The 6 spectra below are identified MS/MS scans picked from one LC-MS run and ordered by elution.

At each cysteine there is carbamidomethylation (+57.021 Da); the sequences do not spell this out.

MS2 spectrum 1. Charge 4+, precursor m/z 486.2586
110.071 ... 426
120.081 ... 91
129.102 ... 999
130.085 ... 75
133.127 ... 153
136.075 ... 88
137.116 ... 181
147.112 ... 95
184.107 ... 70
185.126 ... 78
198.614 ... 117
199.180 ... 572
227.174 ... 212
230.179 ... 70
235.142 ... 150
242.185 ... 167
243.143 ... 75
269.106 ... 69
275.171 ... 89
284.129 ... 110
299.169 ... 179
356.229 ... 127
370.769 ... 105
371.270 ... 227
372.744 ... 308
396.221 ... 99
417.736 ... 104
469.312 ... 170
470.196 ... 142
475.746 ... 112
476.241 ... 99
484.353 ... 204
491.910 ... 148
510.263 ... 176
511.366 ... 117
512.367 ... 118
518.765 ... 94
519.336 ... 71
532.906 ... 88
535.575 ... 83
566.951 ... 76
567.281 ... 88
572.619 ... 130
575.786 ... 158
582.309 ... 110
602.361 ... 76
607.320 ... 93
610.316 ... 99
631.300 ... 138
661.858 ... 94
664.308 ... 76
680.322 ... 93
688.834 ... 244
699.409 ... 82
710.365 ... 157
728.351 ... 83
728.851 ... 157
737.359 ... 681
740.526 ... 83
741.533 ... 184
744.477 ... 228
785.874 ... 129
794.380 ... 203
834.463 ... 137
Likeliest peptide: ILKNPPENSDSGTGKKEK
Confidence in the match: firm, 99%
Share of listed intensity explained: 48%
Stretches of unproven order: P6-E7, S9-D10, S11-E17
Labelled peaks:
y(1)	147.112
y(8)	834.463
y(8) 2+	417.736
y(10) 2+	518.765
y(11) 2+	575.786
y(13) 2+	688.834
y(14) 2+	737.359
y(14) 3+	491.910
y(15) 2+	794.380
y(16) 3+	572.619
y(17) 3+	610.316
b(2)	227.174
b(4)	469.312
y(1)-H2O	129.102
y(1)-NH3	130.085
y(12)-H2O 2+	631.300
y(13)-NH3 2+	680.322
y(14)-H2O 2+	728.351
y(14)-NH3 2+	728.851
y(15)-NH3 2+	785.874
b(5)-NH3 2+	275.171
a(2)	199.180
internal LKN	356.229

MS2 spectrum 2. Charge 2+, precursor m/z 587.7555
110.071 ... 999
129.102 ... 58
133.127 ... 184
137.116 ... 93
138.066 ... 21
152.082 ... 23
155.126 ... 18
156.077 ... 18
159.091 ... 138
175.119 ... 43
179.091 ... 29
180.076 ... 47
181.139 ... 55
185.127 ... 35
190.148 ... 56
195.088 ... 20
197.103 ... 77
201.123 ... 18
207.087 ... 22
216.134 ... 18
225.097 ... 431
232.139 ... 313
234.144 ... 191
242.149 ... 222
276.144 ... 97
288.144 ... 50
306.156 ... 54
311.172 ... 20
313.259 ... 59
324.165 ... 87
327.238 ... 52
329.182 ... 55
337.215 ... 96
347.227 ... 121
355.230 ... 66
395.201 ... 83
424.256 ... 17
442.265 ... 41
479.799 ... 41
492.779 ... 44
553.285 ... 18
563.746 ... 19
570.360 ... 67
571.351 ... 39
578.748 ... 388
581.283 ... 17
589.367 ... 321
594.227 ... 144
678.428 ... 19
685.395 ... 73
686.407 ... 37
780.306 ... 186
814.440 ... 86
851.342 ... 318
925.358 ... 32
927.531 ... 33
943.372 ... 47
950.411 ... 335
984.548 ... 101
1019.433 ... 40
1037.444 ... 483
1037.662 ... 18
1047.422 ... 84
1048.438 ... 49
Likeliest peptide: HSVAWSCDGR
Confidence in the match: firm, 99%
Share of listed intensity explained: 60%
Stretches of unproven order: S6-D8
Labelled peaks:
y(1)	175.119
y(2)	232.139
y(5)	594.227
y(6)	780.306
y(7)	851.342
y(8)	950.411
y(9)	1037.444
b(2)	225.097
b(3)	324.165
b(4)	395.201
b(5)	581.283
b(8)	943.372
y(9)-H2O	1019.433
b(2)-H2O	207.087
b(3)-H2O	306.156
b(8)-H2O	925.358
a(2)	197.103
a(5)	553.285
p-H2O 2+	578.748
imm H	110.071
imm W	159.091

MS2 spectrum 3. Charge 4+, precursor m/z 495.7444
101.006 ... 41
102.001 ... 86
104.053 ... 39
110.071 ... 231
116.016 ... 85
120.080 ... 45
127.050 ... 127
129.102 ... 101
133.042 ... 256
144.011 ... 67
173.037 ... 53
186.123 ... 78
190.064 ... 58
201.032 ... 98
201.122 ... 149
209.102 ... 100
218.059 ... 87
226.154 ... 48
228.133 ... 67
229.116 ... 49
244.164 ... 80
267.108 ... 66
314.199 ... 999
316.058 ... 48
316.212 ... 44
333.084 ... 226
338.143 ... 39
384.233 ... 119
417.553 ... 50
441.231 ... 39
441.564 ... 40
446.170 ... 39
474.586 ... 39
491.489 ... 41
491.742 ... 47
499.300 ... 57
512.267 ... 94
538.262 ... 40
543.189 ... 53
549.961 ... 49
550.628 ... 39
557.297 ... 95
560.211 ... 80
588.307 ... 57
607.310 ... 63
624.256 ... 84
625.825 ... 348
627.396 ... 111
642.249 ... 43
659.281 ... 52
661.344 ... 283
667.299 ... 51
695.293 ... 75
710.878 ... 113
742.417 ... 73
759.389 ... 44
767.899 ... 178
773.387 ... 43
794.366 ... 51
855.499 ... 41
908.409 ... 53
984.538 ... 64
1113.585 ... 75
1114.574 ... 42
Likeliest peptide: CGDLNVAHEEIDLRNPK
Confidence in the match: firm, 99%
Share of listed intensity explained: 78%
Stretches of unproven order: L13-N15, P16-K17
Labelled peaks:
y(2)	244.164
y(5)	627.396
y(5) 2+	314.199
y(6)	742.417
y(7)	855.499
y(8)	984.538
y(9)	1113.585
y(9) 2+	557.297
y(10) 2+	625.825
y(10) 3+	417.553
y(11) 2+	661.344
y(11) 3+	441.231
y(12) 2+	710.878
y(13) 2+	767.899
y(13) 3+	512.267
y(14) 3+	549.961
y(15) 3+	588.307
y(16) 3+	607.310
b(2)	218.059
b(3)	333.084
b(4)	446.170
b(5)	560.211
b(6)	659.281
y(1)-H2O	129.102
y(2)-H2O	226.154
y(13)-NH3 2+	759.389
b(5)-NH3	543.189
b(6)-NH3	642.249
a(1)	133.042
a(2)	190.064
p-NH3 4+	491.489
internal DL-CO	201.122
internal AH	209.102
internal LN	228.133
internal DL	229.116
internal HE	267.108
internal AHE	338.143
internal LRN	384.233
imm H	110.071
y(11) 3+ M+1	441.564
p-NH3 4+ M+1	491.742

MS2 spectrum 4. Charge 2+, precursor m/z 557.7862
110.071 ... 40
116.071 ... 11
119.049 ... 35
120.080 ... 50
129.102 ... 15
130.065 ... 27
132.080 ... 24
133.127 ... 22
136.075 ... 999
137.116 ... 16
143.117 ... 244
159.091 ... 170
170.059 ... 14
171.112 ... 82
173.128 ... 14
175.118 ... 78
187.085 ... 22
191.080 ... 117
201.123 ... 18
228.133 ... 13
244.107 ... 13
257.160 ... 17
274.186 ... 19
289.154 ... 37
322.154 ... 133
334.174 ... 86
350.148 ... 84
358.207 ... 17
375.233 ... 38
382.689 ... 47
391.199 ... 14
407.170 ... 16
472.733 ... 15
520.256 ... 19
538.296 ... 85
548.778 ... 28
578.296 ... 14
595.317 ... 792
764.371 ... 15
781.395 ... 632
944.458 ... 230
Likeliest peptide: GLYWGYTVR
Confidence in the match: firm, 99%
Share of listed intensity explained: 91%
Stretches of unproven order: G1-L2
Labelled peaks:
y(1)	175.118
y(2)	274.186
y(3)	375.233
y(4)	538.296
y(5)	595.317
y(6)	781.395
y(6) 2+	391.199
y(7)	944.458
y(7) 2+	472.733
b(2)	171.112
b(3)	334.174
b(4)	520.256
y(2)-NH3	257.160
y(3)-NH3	358.207
y(5)-NH3	578.296
y(5)-H2O 2+	289.154
y(6)-NH3	764.371
y(6)-NH3 2+	382.689
a(2)	143.117
p-H2O 2+	548.778
internal TV-CO	173.128
internal TV	201.123
internal WG	244.107
internal YW-CO	322.154
internal YW	350.148
internal YWG	407.170
imm Y	136.075
imm W	159.091

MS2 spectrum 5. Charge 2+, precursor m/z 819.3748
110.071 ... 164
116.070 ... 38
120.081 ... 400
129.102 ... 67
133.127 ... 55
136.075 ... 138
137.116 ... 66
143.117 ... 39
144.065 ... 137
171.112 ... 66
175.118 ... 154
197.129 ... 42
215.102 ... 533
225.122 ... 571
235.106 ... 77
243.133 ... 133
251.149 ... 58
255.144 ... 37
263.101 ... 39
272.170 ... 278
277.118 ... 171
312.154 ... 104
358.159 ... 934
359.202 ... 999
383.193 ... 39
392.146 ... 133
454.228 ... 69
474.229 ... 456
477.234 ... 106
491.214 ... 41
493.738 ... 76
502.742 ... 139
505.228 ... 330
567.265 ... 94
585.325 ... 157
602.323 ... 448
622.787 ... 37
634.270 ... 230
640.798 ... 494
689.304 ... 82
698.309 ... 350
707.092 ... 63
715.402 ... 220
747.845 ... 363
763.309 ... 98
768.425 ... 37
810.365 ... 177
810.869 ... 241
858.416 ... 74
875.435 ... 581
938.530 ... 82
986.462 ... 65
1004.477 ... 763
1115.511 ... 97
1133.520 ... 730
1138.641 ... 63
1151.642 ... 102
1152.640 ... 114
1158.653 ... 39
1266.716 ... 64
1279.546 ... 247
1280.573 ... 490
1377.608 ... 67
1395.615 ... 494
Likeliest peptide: [Acetyl]-TVDFEECLKDSPR
Confidence in the match: firm, 99%
Share of listed intensity explained: 84%
Stretches of unproven order: none
Labelled peaks:
y(1)	175.118
y(2)	272.170
y(3)	359.202
y(4)	474.229
y(5)	602.323
y(6)	715.402
y(7)	875.435
y(8)	1004.477
y(8) 2+	502.742
y(9)	1133.520
y(9) 2+	567.265
y(10) 2+	640.798
y(11)	1395.615
y(11) 2+	698.309
y(12) 2+	747.845
b(1)	144.065
b(2)	243.133
b(3)	358.159
b(4)	505.228
b(5)	634.270
b(6)	763.309
b(10)	1279.546
y(2)-NH3	255.144
y(7)-NH3	858.416
y(8)-H2O	986.462
y(8)-H2O 2+	493.738
y(9)-H2O	1115.511
y(11)-H2O	1377.608
y(11)-H2O 2+	689.304
b(2)-H2O	225.122
a(1)	116.070
a(4)	477.234
p-H2O 2+	810.365
internal VD	215.102
internal DF-CO	235.106
internal DF	263.101
internal FE	277.118
internal DFE	392.146
internal VDFE	491.214
imm F	120.081
p-H2O 2+ M+1	810.869

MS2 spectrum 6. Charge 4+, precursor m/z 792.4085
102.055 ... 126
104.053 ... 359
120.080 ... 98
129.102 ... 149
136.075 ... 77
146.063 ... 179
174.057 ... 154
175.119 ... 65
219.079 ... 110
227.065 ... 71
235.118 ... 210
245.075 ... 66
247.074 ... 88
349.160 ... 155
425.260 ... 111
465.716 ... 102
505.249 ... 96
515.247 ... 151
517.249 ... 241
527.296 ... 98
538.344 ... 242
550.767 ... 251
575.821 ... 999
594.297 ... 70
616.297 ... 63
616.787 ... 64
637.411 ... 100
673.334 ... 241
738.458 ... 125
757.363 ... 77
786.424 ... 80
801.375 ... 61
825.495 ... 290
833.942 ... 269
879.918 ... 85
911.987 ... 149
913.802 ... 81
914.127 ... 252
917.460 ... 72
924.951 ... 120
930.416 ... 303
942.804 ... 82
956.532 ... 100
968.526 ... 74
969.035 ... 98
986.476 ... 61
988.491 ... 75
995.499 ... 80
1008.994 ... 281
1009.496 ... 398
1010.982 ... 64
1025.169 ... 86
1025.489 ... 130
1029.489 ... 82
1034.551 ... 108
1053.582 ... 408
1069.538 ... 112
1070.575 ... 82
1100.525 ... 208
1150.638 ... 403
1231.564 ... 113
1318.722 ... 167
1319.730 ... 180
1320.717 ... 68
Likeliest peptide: [Acetyl]-MLKEEQEVAMLGVPHNPAPPMSTVIHIR
Confidence in the match: firm, 99%
Share of listed intensity explained: 74%
Stretches of unproven order: L2-Q6, G12-V13, P14-N16, P17-A18, H26-I27
Labelled peaks:
y(1)	175.119
y(3)	425.260
y(4)	538.344
y(5)	637.411
y(6)	738.458
y(7)	825.495
y(8)	956.532
y(9)	1053.582
y(9) 2+	527.296
y(10)	1150.638
y(10) 2+	575.821
y(12)	1318.722
y(15) 2+	833.942
y(17) 2+	911.987
y(18) 2+	968.526
b(1)	174.057
b(6)	801.375
b(7)	930.416
b(7) 2+	465.716
b(8)	1029.489
b(8) 2+	515.247
b(9)	1100.525
b(9) 2+	550.767
b(10)	1231.564
b(16) 2+	924.951
b(18) 2+	1008.994
a(1)	146.063
internal MS	219.079
internal PH	235.118
internal PHN	349.160
internal PHNPA	517.249
imm E	102.055
imm M	104.053
y(18) 2+ M+1	969.035
b(18) 2+ M+1	1009.496
y(12) M+1	1319.730

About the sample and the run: The sample comes from Homo sapiens. Experimental condition: extract: whole proteome; method: triplex SILAC (light/medium/heavy), basic reversed-phase fractionation, Q Exactive; silac mix: light lenalidomide 1 uM, medium lenalidomide 10 uM, heavy DMSO; fraction: 17. Fragmentation technique: HCD.